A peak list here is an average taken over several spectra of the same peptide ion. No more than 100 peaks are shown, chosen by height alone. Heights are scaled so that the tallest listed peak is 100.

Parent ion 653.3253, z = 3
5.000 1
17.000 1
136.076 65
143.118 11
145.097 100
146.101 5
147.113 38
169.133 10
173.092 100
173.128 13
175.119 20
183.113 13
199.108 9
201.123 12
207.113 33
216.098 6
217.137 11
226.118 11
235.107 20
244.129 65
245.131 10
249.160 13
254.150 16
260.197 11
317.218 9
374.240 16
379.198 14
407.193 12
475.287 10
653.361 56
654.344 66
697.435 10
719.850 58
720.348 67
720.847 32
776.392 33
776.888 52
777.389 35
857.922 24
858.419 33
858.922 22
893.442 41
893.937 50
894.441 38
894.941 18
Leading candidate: TAAYIGNGDRAETYTGGLK
Certainty: firm
Runners-up: n/a
Modified residues: none | Chemical formula: C84H132N24O30 | Monoisotopic mass: 1956.9541 Da | Order not fixed by the main ion series: T1-A2, G6-Y14
Assigned peaks: a2 145.097 | b2 173.092 | y14^2+ isotope 720.348 | immonium Y 136.076 | b3 244.129 | y14^2+ 719.850 | y15^2+ isotope 776.888 | y17^2+ isotope 893.937 | y17^2+ 893.442 | y1 147.113 | y17^2+ 2nd isotope 894.441 | y15^2+ 2nd isotope 777.389 | y15^2+ 776.392 | internal-AY-28 207.113 | y16^2+ isotope 858.419 | y14^2+ 2nd isotope 720.847 | y16^2+ 857.922 | y16^2+ 2nd isotope 858.922 | internal-AY 235.107 | y17^2+ 3rd isotope 894.941 | y4 374.240 | a4 379.198 | b4 407.193 | b3-18 226.118 | y2 260.197 | y5 475.287 | b3 isotope 245.131 | y3 317.218 | internal-TGG 216.098 | a2 isotope 146.101

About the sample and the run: Origin (species): Escherichia coli. Peptide fragmentation: HCD.